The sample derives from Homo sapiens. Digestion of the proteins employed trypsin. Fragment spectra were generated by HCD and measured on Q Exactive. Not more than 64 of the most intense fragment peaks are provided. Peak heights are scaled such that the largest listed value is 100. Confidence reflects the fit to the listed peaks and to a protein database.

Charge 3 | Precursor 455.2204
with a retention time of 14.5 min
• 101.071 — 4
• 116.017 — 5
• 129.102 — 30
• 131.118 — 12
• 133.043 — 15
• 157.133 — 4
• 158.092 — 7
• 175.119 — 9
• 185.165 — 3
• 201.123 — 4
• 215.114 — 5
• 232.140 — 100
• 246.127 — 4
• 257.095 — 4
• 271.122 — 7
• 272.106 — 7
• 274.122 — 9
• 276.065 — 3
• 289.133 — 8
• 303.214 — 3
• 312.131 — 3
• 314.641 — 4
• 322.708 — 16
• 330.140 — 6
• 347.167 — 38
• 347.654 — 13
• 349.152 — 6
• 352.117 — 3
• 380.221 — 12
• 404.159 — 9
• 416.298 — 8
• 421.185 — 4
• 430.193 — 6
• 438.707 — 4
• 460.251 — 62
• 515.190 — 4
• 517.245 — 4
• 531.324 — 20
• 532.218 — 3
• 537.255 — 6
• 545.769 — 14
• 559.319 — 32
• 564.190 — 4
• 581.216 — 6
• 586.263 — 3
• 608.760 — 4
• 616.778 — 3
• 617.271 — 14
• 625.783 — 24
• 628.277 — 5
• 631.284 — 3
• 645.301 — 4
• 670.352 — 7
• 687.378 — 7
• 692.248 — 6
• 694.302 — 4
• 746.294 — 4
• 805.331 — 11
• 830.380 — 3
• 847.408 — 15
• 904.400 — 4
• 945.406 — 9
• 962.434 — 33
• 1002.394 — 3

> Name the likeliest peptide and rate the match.
- LC[Carbamidomethyl]KDC[Carbamidomethyl]QVIDGR 99%

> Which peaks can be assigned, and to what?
{"y1": 175.12, "y2": 232.14, "y3": 347.17, "y4": 460.25, "y5": 559.32, "y6": 687.38, "y7": 847.41, "y8": 962.43, "y9²⁺": 545.77, "y10²⁺": 625.78, "b2": 274.12, "b4": 517.25, "b6": 805.33, "b7": 904.40, "y1-NH3": 158.09, "y2-NH3": 215.11, "y3-NH3": 330.14, "y6-NH3": 670.35, "y7-NH3": 830.38, "y8-NH3": 945.41, "y9-NH3²⁺": 537.26, "y10-H2O²⁺": 616.78, "y10-NH3²⁺": 617.27, "b10-H2O²⁺": 586.26, "a2": 246.13, "DC[Carbamidomethyl] internal": 276.07, "C[Carbamidomethyl]K internal": 289.13, "C[Carbamidomethyl]KD internal": 404.16, "KDC[Carbamidomethyl]Q internal": 532.22, "C[Carbamidomethyl]KDC[Carbamidomethyl] internal": 564.19, "imm(Q)": 101.07, "imm(C(cam))": 133.04}

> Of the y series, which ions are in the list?
y1, y2, y3, y4, y5, y6, y7, y8, y9 and y10.